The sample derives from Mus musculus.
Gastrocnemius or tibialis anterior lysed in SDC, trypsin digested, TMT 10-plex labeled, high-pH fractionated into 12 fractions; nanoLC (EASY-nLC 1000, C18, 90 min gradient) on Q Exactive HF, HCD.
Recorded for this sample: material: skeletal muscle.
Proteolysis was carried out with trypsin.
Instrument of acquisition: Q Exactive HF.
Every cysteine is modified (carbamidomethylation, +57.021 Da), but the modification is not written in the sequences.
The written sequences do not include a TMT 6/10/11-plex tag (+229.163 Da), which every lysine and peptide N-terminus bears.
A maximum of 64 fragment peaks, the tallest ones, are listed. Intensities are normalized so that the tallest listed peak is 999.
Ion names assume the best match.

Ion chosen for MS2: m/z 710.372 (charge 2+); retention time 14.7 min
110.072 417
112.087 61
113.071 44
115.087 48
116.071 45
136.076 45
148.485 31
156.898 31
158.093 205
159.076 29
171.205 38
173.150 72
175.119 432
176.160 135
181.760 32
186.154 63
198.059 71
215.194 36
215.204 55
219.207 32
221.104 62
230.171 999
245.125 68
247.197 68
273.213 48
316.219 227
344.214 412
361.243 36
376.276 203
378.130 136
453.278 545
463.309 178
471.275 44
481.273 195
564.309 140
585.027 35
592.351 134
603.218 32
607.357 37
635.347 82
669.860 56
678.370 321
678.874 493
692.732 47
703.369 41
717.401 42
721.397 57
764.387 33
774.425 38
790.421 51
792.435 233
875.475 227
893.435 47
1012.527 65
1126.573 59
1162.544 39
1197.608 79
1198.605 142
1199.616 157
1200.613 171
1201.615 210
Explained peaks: 376.276 y1 | 463.309 y2 | 592.351 y3 | 721.397 y4 | 792.435 y5 | 344.214 b1 | 481.273 b2 | 774.425 y5-H2O | 875.475 y6-CH4SO | 1012.527 y7-CH4SO | 564.309 b3-CH4SO | 635.347 b4-CH4SO | 764.387 b5-CH4SO | 893.435 b6-CH4SO | 316.219 a1 | 453.278 a2 | 678.370 prec-CH4SO²⁺ | 110.072 H immonium | 230.171 tag ion | 678.874 prec-CH4SO²⁺ isotope
Best match: NHM(ox)AEESK
Match probability: 99%
Chemical formula: C53[13C]8H100N14[15N]2O20S; Calculated monoisotopic mass: 1418.7230 Da; Share of listed intensity explained: 61%; Bond coverage: 7 of 7; Taxon: Mus musculus